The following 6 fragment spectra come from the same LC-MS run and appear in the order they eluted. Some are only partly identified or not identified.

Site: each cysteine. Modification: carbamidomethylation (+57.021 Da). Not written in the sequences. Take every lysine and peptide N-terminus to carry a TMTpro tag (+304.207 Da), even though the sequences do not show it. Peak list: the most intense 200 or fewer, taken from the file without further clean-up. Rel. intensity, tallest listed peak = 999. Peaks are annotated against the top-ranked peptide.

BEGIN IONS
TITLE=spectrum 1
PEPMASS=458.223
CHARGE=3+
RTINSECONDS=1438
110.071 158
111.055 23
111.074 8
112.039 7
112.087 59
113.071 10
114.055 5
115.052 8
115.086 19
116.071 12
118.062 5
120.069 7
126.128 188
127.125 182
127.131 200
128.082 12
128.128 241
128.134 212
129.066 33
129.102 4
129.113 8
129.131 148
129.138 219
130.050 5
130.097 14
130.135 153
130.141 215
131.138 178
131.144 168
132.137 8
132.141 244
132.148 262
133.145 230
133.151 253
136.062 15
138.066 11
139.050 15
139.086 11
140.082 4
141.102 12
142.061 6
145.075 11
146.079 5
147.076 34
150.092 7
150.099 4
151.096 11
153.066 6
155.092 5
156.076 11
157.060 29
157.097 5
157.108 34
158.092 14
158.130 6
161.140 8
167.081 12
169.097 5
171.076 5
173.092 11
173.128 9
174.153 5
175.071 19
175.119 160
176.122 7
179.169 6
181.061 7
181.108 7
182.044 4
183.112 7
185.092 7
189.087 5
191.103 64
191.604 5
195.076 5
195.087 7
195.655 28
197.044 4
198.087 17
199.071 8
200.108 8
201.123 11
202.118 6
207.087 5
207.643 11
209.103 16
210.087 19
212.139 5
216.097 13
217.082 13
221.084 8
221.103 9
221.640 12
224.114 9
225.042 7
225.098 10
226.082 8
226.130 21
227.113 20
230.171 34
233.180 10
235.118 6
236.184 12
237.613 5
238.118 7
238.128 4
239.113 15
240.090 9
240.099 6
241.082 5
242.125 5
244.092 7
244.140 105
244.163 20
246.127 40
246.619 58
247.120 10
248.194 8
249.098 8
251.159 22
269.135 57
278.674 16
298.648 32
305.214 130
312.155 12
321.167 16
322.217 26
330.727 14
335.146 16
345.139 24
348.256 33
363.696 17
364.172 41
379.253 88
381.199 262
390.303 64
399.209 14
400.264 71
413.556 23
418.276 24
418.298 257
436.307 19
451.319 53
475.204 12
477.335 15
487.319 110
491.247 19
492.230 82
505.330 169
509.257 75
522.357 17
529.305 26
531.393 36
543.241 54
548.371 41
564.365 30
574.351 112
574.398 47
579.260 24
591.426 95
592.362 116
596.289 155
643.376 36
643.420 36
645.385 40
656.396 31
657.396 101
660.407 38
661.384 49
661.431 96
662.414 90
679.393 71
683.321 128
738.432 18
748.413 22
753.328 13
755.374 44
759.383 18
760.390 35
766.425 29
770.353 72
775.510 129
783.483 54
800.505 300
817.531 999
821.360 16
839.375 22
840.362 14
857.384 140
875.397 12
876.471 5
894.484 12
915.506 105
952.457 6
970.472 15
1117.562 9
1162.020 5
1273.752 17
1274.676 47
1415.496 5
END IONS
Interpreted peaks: 110.07 -> imm. H, 111.07 -> imm. H iso1, 112.09 -> imm. R-NH3, 126.13 -> tag reporter, 127.13 -> tag reporter, 127.13 -> tag reporter, 128.13 -> tag reporter, 128.13 -> tag reporter, 129.11 -> imm. R, 129.13 -> tag reporter, 129.14 -> tag reporter, 130.14 -> tag reporter, 130.14 -> tag reporter, 131.14 -> tag reporter, 131.14 -> tag reporter, 132.14 -> tag reporter, 132.14 -> tag reporter, 132.15 -> tag reporter, 133.15 -> tag reporter, 133.15 -> tag reporter, 157.11 -> y1-H2O, 158.09 -> y1-NH3, 175.12 -> y1, 176.12 -> y1 iso1, 191.10 -> y3-H3PO4++, 191.60 -> y3-H3PO4++ iso1, 240.09 -> y3++, 244.14 -> y2-H3PO4, 298.65 -> y5-H3PO4++, 305.21 -> tag ion, 381.20 -> y3-H3PO4, 390.30 -> a1, 418.30 -> b1, 477.34 -> a2, 487.32 -> b2-H2O, 505.33 -> b2, 509.26 -> y4-H3PO4, 564.37 -> a3, 574.35 -> b3-H2O, 592.36 -> b3, 596.29 -> y5-H3PO4, 661.38 -> b4-H2O, 679.39 -> b4, 683.32 -> y6-H3PO4, 738.43 -> a5, 748.41 -> b5-H2O, 766.43 -> b5, 770.35 -> y7-H3PO4, 857.38 -> y8-H3PO4, 876.47 -> b6-H2O, 894.48 -> b6
Peptide: LSSSSQHS[+79.9663]R
Confidence: near certain
Modifications: phosphorylation on S8; Calculated mass: 1371.6468 Da; Share of listed intensity explained: 57%

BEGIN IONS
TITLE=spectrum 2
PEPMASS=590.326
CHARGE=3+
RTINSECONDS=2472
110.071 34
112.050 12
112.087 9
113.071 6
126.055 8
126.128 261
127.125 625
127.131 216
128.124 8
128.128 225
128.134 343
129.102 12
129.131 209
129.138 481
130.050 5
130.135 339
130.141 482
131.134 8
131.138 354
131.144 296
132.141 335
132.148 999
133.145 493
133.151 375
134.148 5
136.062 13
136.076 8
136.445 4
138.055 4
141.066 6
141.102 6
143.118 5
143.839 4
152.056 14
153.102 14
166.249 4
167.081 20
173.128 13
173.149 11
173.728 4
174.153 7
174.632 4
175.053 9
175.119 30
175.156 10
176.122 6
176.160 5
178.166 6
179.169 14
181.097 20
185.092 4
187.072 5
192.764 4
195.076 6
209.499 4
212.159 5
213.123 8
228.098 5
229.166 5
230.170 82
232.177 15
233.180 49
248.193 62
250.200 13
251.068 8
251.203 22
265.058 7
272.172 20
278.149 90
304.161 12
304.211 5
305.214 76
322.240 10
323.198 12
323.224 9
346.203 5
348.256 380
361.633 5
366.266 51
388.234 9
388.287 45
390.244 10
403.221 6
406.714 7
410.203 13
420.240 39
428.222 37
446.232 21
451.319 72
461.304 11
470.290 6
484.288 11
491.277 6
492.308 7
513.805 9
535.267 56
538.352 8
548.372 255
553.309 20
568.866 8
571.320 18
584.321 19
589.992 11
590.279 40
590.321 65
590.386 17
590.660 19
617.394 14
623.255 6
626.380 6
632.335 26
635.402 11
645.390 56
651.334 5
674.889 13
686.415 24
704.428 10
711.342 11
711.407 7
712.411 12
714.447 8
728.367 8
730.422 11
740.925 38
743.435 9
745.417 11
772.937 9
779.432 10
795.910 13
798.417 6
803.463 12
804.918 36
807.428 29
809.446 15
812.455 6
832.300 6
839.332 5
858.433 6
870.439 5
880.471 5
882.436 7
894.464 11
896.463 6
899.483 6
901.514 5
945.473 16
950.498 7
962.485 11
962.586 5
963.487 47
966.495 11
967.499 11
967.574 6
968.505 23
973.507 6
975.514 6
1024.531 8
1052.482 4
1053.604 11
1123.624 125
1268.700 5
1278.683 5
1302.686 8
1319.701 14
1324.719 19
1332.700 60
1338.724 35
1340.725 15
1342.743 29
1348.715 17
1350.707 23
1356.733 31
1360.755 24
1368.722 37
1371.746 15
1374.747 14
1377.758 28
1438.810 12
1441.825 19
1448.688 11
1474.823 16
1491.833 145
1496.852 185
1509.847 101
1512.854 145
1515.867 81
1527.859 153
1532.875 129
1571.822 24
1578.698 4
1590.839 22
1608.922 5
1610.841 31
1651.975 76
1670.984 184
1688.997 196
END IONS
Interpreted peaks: 126.13 -> tag reporter, 127.13 -> tag reporter, 127.13 -> tag reporter, 128.12 -> tag reporter, 128.13 -> tag reporter, 128.13 -> tag reporter, 129.13 -> tag reporter, 129.14 -> tag reporter, 130.14 -> tag reporter, 130.14 -> tag reporter, 131.13 -> tag reporter, 131.14 -> tag reporter, 131.14 -> tag reporter, 132.14 -> tag reporter, 132.15 -> tag reporter, 133.15 -> tag reporter, 133.15 -> tag reporter, 134.15 -> tag reporter, 305.21 -> tag ion, 420.24 -> b1, 451.32 -> y1, 484.29 -> b3++, 535.27 -> b2, 548.37 -> y2, 568.87 -> y5-H3PO4++, 584.32 -> precursor-H2O+++, 617.39 -> y3-H2O, 626.38 -> y6-H3PO4++, 635.40 -> y3, 704.43 -> y4-H3PO4, 967.57 -> b3, 1123.62 -> b5-H3PO4, 1332.70 -> y6-NH3
Peptide: DDKS[+79.9663]SPK
Confidence: likely
Also possible: DDKSS[+79.9663]PK (long shot)
The peaks do not settle the modification site.

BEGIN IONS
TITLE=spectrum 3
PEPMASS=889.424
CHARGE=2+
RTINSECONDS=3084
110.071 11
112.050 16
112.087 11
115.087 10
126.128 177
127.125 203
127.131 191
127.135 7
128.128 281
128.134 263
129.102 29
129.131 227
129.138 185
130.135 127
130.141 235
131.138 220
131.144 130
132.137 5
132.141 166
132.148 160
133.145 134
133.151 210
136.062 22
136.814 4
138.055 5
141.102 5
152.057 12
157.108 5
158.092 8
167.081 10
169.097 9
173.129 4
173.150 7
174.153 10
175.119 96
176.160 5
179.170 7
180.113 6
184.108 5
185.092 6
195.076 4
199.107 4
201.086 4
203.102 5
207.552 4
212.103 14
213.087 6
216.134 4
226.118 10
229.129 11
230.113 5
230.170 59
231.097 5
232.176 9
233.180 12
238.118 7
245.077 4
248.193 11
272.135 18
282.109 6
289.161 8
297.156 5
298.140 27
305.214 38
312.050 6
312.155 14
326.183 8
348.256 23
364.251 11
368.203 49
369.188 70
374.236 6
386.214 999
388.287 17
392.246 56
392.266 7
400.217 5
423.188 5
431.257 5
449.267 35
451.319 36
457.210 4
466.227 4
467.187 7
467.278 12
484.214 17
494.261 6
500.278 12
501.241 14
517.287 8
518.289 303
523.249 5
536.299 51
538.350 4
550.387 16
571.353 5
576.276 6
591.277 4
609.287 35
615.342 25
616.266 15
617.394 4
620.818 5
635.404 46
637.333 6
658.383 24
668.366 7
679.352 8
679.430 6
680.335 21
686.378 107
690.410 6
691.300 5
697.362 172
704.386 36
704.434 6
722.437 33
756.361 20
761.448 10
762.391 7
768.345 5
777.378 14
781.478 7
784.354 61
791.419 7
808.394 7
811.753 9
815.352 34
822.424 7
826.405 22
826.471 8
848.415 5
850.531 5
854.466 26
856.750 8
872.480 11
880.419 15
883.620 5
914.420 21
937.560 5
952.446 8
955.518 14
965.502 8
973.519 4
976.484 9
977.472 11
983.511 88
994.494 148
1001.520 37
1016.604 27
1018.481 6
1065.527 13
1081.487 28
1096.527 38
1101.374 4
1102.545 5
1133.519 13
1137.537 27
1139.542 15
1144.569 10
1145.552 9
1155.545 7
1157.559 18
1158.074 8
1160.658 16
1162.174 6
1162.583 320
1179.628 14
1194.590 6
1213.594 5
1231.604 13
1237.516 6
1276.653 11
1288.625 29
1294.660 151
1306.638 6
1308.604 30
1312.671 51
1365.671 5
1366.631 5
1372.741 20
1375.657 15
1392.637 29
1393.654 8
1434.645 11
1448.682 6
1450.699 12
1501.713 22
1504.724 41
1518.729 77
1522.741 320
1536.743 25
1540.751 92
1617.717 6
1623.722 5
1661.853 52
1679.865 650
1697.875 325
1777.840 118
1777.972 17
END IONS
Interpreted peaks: 112.09 -> imm. R-NH3, 126.13 -> tag reporter, 127.13 -> tag reporter, 127.13 -> tag reporter, 127.14 -> tag reporter, 128.13 -> tag reporter, 128.13 -> tag reporter, 129.13 -> tag reporter, 129.14 -> tag reporter, 130.14 -> tag reporter, 130.14 -> tag reporter, 131.14 -> tag reporter, 131.14 -> tag reporter, 132.14 -> tag reporter, 132.14 -> tag reporter, 132.15 -> tag reporter, 133.15 -> tag reporter, 133.15 -> tag reporter, 141.10 -> internal PA-CO, 157.11 -> y1-H2O, 158.09 -> y1-NH3, 169.10 -> internal PA, 175.12 -> y1, 184.11 -> internal PN-CO, 185.09 -> internal DP-CO, 201.09 -> internal AE, 212.10 -> internal PN, 213.09 -> internal DP, 272.14 -> y2-NH3, 289.16 -> y2, 298.14 -> internal PAE, 305.21 -> tag ion, 312.16 -> internal PVD, 364.25 -> a1, 368.20 -> y3-H2O, 369.19 -> y3-NH3, 386.21 -> y3, 392.25 -> b1, 431.26 -> b2-H2O, 449.27 -> b2, 466.23 -> internal PAPAE, 484.21 -> y4-NH3, 494.26 -> internal PAEPV, 501.24 -> y4, 518.29 -> b3-H3PO4, 523.25 -> internal PVDPN, 609.29 -> internal PAEPVD, 615.34 -> b4-H3PO4, 616.27 -> b3, 679.35 -> y6-H2O, 680.34 -> y6-NH3, 686.38 -> b5-H3PO4, 697.36 -> y6, 756.36 -> a5, 784.35 -> b5, 808.39 -> y7-H2O, 826.41 -> y7, 854.47 -> b7-H3PO4, 880.42 -> precursor-H2O++, 952.45 -> b7, 976.48 -> y9-H2O, 977.47 -> y9-NH3, 983.51 -> b8-H3PO4, 994.49 -> y9, 1065.53 -> y10, 1081.49 -> b8, 1144.57 -> y11-H2O, 1145.55 -> y11-NH3, 1162.58 -> y11, 1179.63 -> b10-H3PO4, 1231.60 -> y12-H3PO4, 1288.63 -> y13-H3PO4, 1294.66 -> b11-H3PO4, 1392.64 -> b11, 1777.84 -> precursor
Peptide: SGS[+79.9663]PAPAEPVDPNR
Confidence: near certain
Modifications: phosphorylation on S3; Calculated mass: 1776.8368 Da; Share of listed intensity explained: 68%

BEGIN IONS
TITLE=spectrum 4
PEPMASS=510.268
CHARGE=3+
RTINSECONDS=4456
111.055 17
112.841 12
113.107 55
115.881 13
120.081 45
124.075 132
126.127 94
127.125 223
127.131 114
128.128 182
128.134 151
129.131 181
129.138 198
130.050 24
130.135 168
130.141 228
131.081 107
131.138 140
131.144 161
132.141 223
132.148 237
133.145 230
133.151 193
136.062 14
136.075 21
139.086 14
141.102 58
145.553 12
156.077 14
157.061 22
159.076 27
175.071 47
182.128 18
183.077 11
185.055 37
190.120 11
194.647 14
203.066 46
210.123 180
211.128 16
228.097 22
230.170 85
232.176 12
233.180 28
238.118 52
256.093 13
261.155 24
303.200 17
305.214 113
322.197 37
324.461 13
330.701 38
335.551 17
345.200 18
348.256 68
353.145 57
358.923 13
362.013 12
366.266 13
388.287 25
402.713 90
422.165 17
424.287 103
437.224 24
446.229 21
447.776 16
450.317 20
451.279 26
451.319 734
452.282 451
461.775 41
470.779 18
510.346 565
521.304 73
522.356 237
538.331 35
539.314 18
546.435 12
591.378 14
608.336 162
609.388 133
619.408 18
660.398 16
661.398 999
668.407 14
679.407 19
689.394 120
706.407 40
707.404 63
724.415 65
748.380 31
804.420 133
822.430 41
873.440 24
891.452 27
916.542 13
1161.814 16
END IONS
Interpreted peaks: 120.08 -> imm. F, 126.13 -> tag reporter, 127.13 -> tag reporter, 127.13 -> tag reporter, 128.13 -> tag reporter, 128.13 -> tag reporter, 129.13 -> tag reporter, 129.14 -> tag reporter, 130.14 -> tag reporter, 130.14 -> tag reporter, 131.08 -> internal SA-CO, 131.14 -> tag reporter, 131.14 -> tag reporter, 132.14 -> tag reporter, 132.15 -> tag reporter, 133.15 -> tag reporter, 133.15 -> tag reporter, 159.08 -> internal SA, 175.07 -> internal DS-CO, 185.06 -> internal DS-H2O, 203.07 -> internal DS, 305.21 -> tag ion, 424.29 -> a1, 451.32 -> y1, 452.28 -> b1, 521.30 -> b2-H2O, 522.36 -> y2, 539.31 -> b2, 591.38 -> y3-H2O, 608.34 -> b3-H3PO4, 609.39 -> y3, 706.41 -> y4-H2O, 707.40 -> b4-H3PO4, 724.42 -> y4, 822.43 -> b5-H3PO4
Peptide: FSS[+79.9663]VDSAK
Confidence: very likely
Also possible: FS[+79.9663]SVDSAK (long shot)
The peaks do not settle the modification site.
Modifications: phosphorylation on S3; Calculated mass: 1527.7831 Da; Share of listed intensity explained: 60%

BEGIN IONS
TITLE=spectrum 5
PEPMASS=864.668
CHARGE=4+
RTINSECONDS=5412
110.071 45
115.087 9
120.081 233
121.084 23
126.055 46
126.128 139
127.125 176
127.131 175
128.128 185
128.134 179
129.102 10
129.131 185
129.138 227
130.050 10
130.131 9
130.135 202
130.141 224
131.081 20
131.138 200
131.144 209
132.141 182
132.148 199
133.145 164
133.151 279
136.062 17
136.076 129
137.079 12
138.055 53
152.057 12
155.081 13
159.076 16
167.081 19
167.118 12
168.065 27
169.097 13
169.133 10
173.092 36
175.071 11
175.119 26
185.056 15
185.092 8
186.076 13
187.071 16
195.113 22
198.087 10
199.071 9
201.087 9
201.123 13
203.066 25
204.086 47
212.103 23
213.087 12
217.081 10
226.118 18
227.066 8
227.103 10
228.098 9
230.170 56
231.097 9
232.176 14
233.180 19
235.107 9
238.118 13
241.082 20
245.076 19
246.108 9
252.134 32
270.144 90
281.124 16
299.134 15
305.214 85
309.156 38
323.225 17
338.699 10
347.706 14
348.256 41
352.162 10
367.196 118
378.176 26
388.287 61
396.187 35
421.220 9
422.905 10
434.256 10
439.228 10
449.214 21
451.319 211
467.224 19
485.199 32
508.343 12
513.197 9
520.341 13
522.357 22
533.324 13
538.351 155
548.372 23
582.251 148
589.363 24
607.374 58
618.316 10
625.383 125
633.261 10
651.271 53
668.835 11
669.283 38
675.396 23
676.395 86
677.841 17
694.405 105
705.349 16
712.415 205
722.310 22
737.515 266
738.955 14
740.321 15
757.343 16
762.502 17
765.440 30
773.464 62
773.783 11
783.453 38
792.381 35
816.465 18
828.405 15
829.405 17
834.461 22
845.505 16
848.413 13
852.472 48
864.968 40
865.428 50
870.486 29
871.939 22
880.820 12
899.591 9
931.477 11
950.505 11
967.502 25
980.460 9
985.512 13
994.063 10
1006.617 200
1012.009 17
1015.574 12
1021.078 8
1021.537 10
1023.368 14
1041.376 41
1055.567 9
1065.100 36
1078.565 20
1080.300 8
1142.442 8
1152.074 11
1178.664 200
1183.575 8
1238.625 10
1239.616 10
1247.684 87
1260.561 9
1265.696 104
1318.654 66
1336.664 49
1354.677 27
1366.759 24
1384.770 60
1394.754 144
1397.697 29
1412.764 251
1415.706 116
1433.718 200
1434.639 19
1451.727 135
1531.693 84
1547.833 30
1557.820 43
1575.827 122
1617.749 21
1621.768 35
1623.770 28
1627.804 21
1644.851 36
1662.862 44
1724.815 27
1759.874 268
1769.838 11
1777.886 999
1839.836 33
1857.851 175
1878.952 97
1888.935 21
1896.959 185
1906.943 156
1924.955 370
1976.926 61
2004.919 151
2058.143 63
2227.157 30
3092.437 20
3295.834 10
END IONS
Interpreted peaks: 120.08 -> imm. F, 121.08 -> imm. F iso1, 126.13 -> tag reporter, 127.13 -> tag reporter, 127.13 -> tag reporter, 128.13 -> tag reporter, 128.13 -> tag reporter, 129.13 -> tag reporter, 129.14 -> tag reporter, 130.13 -> tag reporter, 130.14 -> tag reporter, 130.14 -> tag reporter, 131.08 -> internal SA-CO, 131.14 -> tag reporter, 131.14 -> tag reporter, 132.14 -> tag reporter, 132.15 -> tag reporter, 133.15 -> tag reporter, 133.15 -> tag reporter, 136.08 -> imm. Y, 137.08 -> imm. Y iso1, 155.08 -> internal PG, 159.08 -> internal SA, 167.12 -> internal PP-CO, 175.07 -> internal SS, 185.06 -> internal DS-H2O, 187.07 -> internal AD, 195.11 -> internal PP, 203.07 -> internal DS, 212.10 -> internal PGG, 228.10 -> internal SAS-H2O, 235.11 -> internal SF, 246.11 -> internal SAS, 252.13 -> internal PPG, 305.21 -> tag ion, 309.16 -> internal PPGG, 347.71 -> y4-H2O++, 451.32 -> y1, 485.20 -> internal SFYS, 513.20 -> internal DSFY, 520.34 -> y2-H2O, 538.35 -> y2, 607.37 -> y3-H2O, 625.38 -> y3, 668.84 -> y12-H3PO4++, 694.41 -> y4-H2O, 712.42 -> y4, 737.52 -> b1, 757.34 -> y13-H2O++, 765.44 -> y5-H2O, 783.45 -> y5, 848.41 -> y15-H3PO4++, 852.47 -> y6-H2O, 870.49 -> y6, 967.50 -> y7-H2O, 985.51 -> y7, 1006.62 -> b4, 1178.66 -> b6, 1247.68 -> b7-H2O, 1265.70 -> b7, 1336.66 -> y12-H3PO4, 1384.77 -> a8, 1394.75 -> b8-H2O, 1412.76 -> b8, 1433.72 -> y13-H3PO4, 1434.64 -> y12, 1531.69 -> y13, 1547.83 -> a9, 1557.82 -> b9-H2O, 1575.83 -> b9, 1644.85 -> b10-H2O, 1662.86 -> b10, 1759.87 -> b11-H2O, 1777.89 -> b11, 1896.96 -> a12, 1906.94 -> b12-H2O, 1924.96 -> b12
Peptide: KPGDGDSFYSDFPPGGS[+79.9663]ADSASSSK
Confidence: toss-up
Also possible: KPGDGDSFYSDFPPGGSADS[+79.9663]ASSSK (toss-up)
The peaks do not settle the modification site.

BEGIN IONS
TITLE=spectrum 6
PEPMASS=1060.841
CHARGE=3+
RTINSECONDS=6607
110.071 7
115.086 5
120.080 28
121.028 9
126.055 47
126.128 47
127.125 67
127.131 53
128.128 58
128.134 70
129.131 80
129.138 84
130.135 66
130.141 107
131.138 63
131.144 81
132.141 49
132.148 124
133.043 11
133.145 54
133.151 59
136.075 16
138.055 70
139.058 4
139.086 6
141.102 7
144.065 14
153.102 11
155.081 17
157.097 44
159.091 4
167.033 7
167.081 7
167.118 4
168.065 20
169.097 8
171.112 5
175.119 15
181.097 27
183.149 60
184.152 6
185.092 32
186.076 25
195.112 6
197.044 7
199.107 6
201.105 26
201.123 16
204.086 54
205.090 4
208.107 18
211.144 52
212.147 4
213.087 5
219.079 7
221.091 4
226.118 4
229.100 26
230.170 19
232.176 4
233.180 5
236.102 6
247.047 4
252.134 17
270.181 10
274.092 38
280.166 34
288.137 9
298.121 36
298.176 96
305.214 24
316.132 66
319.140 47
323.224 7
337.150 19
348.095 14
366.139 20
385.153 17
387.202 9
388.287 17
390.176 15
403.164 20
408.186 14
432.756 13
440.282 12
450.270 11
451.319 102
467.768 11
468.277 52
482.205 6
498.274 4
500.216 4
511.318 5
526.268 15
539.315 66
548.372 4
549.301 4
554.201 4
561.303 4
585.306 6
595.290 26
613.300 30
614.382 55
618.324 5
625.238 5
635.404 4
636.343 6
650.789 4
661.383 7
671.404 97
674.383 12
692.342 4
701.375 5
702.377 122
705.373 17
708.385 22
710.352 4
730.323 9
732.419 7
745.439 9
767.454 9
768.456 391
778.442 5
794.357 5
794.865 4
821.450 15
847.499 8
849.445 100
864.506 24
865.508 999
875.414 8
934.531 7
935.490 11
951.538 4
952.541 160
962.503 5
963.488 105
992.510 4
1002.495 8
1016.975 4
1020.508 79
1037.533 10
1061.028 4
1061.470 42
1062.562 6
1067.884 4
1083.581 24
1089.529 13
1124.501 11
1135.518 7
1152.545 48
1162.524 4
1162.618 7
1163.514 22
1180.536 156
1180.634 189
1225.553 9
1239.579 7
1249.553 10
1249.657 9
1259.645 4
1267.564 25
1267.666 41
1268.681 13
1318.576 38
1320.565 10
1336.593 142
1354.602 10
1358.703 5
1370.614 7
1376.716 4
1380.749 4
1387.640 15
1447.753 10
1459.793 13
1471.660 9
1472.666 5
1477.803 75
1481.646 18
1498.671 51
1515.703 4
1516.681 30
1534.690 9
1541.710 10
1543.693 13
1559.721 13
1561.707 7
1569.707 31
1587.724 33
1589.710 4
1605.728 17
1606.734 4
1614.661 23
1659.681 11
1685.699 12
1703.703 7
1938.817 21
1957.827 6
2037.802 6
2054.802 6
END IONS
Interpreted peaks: 120.08 -> imm. F, 126.13 -> tag reporter, 127.13 -> tag reporter, 127.13 -> tag reporter, 128.13 -> tag reporter, 128.13 -> tag reporter, 129.13 -> tag reporter, 129.14 -> tag reporter, 130.14 -> tag reporter, 130.14 -> tag reporter, 131.14 -> tag reporter, 131.14 -> tag reporter, 132.14 -> tag reporter, 132.15 -> tag reporter, 133.04 -> imm. C(cam), 133.15 -> tag reporter, 133.15 -> tag reporter, 136.08 -> imm. Y, 141.10 -> internal AP-CO, 155.08 -> internal PG, 157.10 -> internal SP-CO, 167.08 -> internal SP-H2O, 167.12 -> internal PP-CO, 169.10 -> internal AP, 171.11 -> internal PT-CO, 181.10 -> internal PT-H2O, 183.15 -> internal PL-CO, 184.15 -> internal PL-CO iso1, 185.09 -> internal SP, 195.11 -> internal PP, 199.11 -> internal PT, 201.11 -> internal PM-CO, 201.12 -> internal LS, 211.14 -> internal PL, 212.15 -> internal PL iso1, 219.08 -> internal MS, 221.09 -> internal GY, 229.10 -> internal PM, 252.13 -> internal PPG, 280.17 -> internal PLS-H2O, 298.12 -> internal SPM-H2O, 298.18 -> internal PLS, 305.21 -> tag ion, 316.13 -> internal SPM, 319.14 -> internal FNG, 403.16 -> internal SPMS, 440.28 -> a1, 451.32 -> y1, 467.77 -> y6-H2O++, 468.28 -> b1, 482.21 -> internal YFNG, 511.32 -> a2, 526.27 -> internal PLSPM, 539.32 -> b2, 613.30 -> internal PLSPMS, 614.38 -> y2, 671.40 -> y3, 674.38 -> a3, 702.38 -> b3, 768.46 -> y4, 821.45 -> a4, 849.45 -> b4, 865.51 -> y5, 934.53 -> y6-H2O, 935.49 -> a5, 952.54 -> y6, 963.49 -> b5, 992.51 -> a6, 1002.50 -> b6-H2O, 1020.51 -> b6, 1083.58 -> y7, 1152.55 -> a7, 1162.52 -> b7-H2O, 1162.62 -> y8-H2O, 1163.51 -> b7-NH3, 1180.54 -> b7, 1180.63 -> y8, 1239.58 -> a8, 1249.55 -> b8-H2O, 1249.66 -> y9-H2O, 1267.56 -> b8, 1267.67 -> y9, 1336.59 -> b9-H3PO4, 1380.75 -> y10, 1459.79 -> y11-H2O, 1477.80 -> y11, 1534.69 -> b11-H3PO4, 1605.73 -> b12-H3PO4, 1606.73 -> b12-H3PO4 iso1, 1614.66 -> b11-H2O, 1685.70 -> b12-H2O, 1703.70 -> b12
Peptide: YAYFNGCSS[+79.9663]PTAPLSPMSPPGYK
Confidence: very likely
Modifications: phosphorylation on S9; Calculated mass: 3179.4994 Da; Share of listed intensity explained: 79%

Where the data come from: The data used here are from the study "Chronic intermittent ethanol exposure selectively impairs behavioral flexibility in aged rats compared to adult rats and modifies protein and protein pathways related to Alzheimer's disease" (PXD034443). Sampled organism(s): Rattus norvegicus. Conditions of this sample: material: hippocampus; time: aged (70 weeks old at start); extract: phosphopeptide enrichment; tmt mix: ethanol gavage and water gavage rats; fraction: 11. Peptides were generated by digestion with trypsin. The measurements were made on Q Exactive HF.